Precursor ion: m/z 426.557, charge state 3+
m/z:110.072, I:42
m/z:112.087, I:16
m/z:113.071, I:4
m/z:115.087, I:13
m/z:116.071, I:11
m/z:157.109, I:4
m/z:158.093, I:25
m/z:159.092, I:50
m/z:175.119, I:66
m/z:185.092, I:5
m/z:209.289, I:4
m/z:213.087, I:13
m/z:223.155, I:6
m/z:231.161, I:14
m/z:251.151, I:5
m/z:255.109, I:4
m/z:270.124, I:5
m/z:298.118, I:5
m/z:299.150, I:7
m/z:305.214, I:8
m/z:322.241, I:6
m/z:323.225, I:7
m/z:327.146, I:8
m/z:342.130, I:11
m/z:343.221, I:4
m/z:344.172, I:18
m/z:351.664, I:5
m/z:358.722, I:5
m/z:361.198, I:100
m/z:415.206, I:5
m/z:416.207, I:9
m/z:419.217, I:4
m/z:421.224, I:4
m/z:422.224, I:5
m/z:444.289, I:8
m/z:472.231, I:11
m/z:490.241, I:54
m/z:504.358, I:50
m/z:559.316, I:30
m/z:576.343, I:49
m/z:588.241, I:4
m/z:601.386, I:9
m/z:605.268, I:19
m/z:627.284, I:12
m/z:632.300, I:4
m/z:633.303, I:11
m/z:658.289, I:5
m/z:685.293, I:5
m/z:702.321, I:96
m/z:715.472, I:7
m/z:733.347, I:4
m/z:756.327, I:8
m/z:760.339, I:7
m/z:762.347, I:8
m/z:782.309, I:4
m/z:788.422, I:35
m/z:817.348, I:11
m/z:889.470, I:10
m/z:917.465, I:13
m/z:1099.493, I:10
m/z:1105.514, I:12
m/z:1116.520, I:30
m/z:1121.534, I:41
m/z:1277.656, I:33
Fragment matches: y1 175.119, y2 361.198, y3 490.241, y4 605.268, y5 702.321, y5++ 351.664, y6 817.348, b1++ 231.161, b2 576.343, b4 788.422, b5 917.465, y1-H2O 157.109, y1-NH3 158.093, y2-NH3 344.172, y3-H2O 472.231, y4-NH3 588.241, y5-NH3 685.293, b2-NH3 559.316, a5 889.470, precursor 1277.656, DP-CO internal 185.092, DP internal 213.087, PDE internal 342.130, immonium R-NH3 112.087, immonium W 159.092, intact tag 305.214
Candidate peptides:
1. [TMTpro]-RDPDEWR (confidence 0.99)
PTMs: a TMTpro tag on the N-terminus | Calculated monoisotopic mass: 1276.6485 Da | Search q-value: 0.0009 | Source protein: Vesicle transport protein USE1 (USE1, Q9NZ43) | Observed mass: 1276.649 Da | Order not fixed by the main ion series: none

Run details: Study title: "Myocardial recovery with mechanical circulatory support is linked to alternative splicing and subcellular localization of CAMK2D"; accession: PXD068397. The sample was obtained from Homo sapiens. Proteolytic enzyme: trypsin. Spectrometer: Q Exactive HF-X. The software merged each recognised isotope cluster into one peak at charge 1.